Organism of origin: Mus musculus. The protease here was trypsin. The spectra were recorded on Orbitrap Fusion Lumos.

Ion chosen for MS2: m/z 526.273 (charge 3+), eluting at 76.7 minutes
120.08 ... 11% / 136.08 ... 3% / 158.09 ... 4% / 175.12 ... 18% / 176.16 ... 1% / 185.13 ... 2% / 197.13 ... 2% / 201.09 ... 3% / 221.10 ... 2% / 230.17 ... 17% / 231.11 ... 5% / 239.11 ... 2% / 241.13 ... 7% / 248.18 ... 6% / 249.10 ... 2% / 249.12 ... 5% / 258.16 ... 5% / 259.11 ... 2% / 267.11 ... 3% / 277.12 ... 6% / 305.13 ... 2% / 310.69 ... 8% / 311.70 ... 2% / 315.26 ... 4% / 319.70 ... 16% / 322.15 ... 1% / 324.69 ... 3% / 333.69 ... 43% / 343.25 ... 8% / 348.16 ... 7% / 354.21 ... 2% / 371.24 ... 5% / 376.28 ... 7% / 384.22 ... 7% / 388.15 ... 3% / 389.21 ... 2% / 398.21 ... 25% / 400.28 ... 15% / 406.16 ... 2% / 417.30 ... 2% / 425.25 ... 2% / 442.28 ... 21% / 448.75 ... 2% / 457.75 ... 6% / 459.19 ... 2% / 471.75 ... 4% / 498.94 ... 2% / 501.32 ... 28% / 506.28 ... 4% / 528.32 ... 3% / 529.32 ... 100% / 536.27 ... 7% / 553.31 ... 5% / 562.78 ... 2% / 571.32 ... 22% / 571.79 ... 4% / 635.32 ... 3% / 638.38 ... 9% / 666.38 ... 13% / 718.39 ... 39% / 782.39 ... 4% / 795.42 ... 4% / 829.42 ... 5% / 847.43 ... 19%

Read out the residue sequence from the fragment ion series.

From precursor m/z 526.273 and charge 3+, the neutral mass comes to 1575.797 Da.

y series, C-terminal end first, starting from the mass of water plus a proton (19.018):
y1 175.12: +156.10 = R
y2 322.15: +147.03 = M(+15.99)
y4 506.28: +184.13 = a gap, perhaps A + L/I
y5 635.32: +129.04 = E
y6 782.39: +147.07 = F
From the last y ion up to MH+: 794.41 = an unassigned stretch

Series: b; read from: N-terminus; start: a proton (1.007):
b1 343.25: +342.24 = L/I with the terminal +229.16
b2 400.28: +57.03 = G
b3 529.32: +129.04 = E
b4 666.38: +137.06 = H
b5 795.42: +129.04 = E

Result: (tmt)-LGEHEFE<184.13>M(ox)R, incomplete where a mass is shown. Each L may be isoleucine.

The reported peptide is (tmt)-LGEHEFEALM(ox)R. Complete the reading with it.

AL accounts for the 184.13 gap (calc. 184.121).
Whole peptide: calculated 1575.792 Da, measured 1575.797.

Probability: 99%
Ions assigned:
120.08,immonium F
158.09,y1-NH3+
175.12,y1+
185.13,AL internal
201.09,EA internal
230.17,intact tag
239.11,EH-CO internal
249.10,EH-H2O internal
249.12,EF-CO internal
258.16,y2-CH4SO+
259.11,EF-H2O internal
267.11,EH internal
277.12,EF internal
305.13,y2-NH3+
315.26,a1+
322.15,y2+
324.69,b4-H2O++
333.69,b4++
343.25,b1+
348.16,FEA internal
371.24,y3-CH4SO+
388.15,EFE-H2O internal
389.21,b5-H2O++
398.21,b5++
400.28,b2+
406.16,EFE internal
442.28,y4-CH4SO+
471.75,b6++
501.32,a3+
506.28,y4+
529.32,b3+
536.27,b7++
562.78,b8-H2O++
571.32,y5-CH4SO+
571.79,b8++
635.32,y5+
638.38,a4+
666.38,b4+
718.39,y6-CH4SO+
782.39,y6+
795.42,b5+
847.43,y7-CH4SO+